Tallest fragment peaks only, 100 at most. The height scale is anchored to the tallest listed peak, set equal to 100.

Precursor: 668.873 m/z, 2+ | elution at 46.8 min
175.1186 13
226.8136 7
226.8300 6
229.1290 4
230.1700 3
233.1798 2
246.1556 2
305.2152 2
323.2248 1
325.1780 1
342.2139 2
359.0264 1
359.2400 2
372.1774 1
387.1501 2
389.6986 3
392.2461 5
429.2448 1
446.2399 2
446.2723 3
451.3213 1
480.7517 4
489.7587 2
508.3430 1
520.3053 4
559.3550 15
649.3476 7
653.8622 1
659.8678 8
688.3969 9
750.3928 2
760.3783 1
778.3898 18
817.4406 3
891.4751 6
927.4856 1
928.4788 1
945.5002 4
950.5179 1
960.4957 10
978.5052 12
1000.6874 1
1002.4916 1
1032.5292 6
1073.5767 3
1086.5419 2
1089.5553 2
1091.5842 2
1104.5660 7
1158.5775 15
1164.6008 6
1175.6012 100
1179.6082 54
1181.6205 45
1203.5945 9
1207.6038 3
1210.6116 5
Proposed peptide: [TMTpro]-SQEELSIAR
Probability: 99%
Other candidates: -
Modifications: a TMTpro tag on the N-terminus
Intensity explained: 33%
Bond coverage: 8 of 8
Termini: one end was not made by the enzyme
Order taken from the database: none
Ions assigned: y1 at 175.1186, y2-NH3 at 229.1290, y2 at 246.1556, intact tag at 305.2152, y3-NH3 at 342.2139, y3 at 359.2400, internal EEL at 372.1774, internal QEE at 387.1501, b1 at 392.2461, y4-NH3 at 429.2448, y4 at 446.2723, b2 at 520.3053, y5 at 559.3550, b3 at 649.3476, parent-H2O++ at 659.8678, y6 at 688.3969, a4 at 750.3928, b4-H2O at 760.3783, b4 at 778.3898, y7 at 817.4406, b5 at 891.4751, y8-H2O at 927.4856, y8-NH3 at 928.4788, y8 at 945.5002, b6-H2O at 960.4957, b6 at 978.5052, b7-H2O at 1073.5767, b7 at 1091.5842

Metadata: Cleaved with trypsin. Instrument = Orbitrap Fusion Lumos.